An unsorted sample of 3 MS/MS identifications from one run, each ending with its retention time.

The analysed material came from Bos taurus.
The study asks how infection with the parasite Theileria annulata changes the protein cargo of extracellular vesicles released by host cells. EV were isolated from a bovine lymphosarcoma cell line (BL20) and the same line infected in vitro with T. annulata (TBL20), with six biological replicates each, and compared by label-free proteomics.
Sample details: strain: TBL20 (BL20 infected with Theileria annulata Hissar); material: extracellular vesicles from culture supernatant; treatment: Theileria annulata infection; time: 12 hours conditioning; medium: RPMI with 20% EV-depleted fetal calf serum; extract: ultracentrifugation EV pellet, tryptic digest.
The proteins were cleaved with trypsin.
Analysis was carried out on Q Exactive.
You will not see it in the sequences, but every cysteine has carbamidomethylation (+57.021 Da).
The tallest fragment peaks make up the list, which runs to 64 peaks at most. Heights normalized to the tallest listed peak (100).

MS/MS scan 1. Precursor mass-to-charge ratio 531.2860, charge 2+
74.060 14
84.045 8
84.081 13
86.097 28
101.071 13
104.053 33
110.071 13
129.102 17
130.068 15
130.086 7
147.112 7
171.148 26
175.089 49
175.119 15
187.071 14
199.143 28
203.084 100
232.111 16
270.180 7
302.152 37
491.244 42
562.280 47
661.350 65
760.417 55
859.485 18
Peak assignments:
y1: 147.112
y5: 491.244
y6: 562.280
y7: 661.350
y8: 760.417
y9: 859.485
b2: 203.084
b3: 302.152
y1-H2O: 129.102
y1-NH3: 130.086
a2: 175.089
internal VV-CO: 171.148
internal VV: 199.143
internal AVV: 270.180
Imm-T: 74.060
Imm-E-H2O: 84.045
Imm-K-NH3: 84.081
Imm-M: 104.053
Peptide: MAVVVAGGTEK - 99%
RT: 31.6 min

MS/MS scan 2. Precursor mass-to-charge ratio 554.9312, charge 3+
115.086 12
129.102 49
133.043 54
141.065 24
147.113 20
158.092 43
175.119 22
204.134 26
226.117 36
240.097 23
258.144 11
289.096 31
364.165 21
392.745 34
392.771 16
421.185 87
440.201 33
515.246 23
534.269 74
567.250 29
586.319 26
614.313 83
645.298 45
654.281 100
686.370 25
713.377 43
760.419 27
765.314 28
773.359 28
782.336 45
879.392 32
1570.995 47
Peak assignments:
y1: 147.113
y2: 204.134
y3: 364.165
y4: 421.185
y5: 534.269
b2: 258.144
b4: 515.246
b5: 614.313
b6: 713.377
y1-H2O: 129.102
y6-NH3: 645.298
y7-NH3: 773.359
a5: 586.319
Imm-C(cam): 133.043
Peptide: KEEQVVCQQLGCGK - 90%
RT: 27.9 min

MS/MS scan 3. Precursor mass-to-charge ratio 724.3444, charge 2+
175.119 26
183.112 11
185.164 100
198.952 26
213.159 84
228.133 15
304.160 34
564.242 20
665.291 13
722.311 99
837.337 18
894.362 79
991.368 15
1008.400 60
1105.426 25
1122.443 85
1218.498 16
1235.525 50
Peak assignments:
y1: 175.119
y2: 304.160
y4: 564.242
y5: 665.291
y6: 722.311
y7: 837.337
y8: 894.362
y9: 1008.400
y10: 1122.443
y11: 1235.525
b2: 213.159
y9-NH3: 991.368
y10-NH3: 1105.426
y11-NH3: 1218.498
a2: 185.164
internal IN: 228.133
Peptide: LVINNGN[Deamidated]GTMEER - 99%
RT: 37.1 min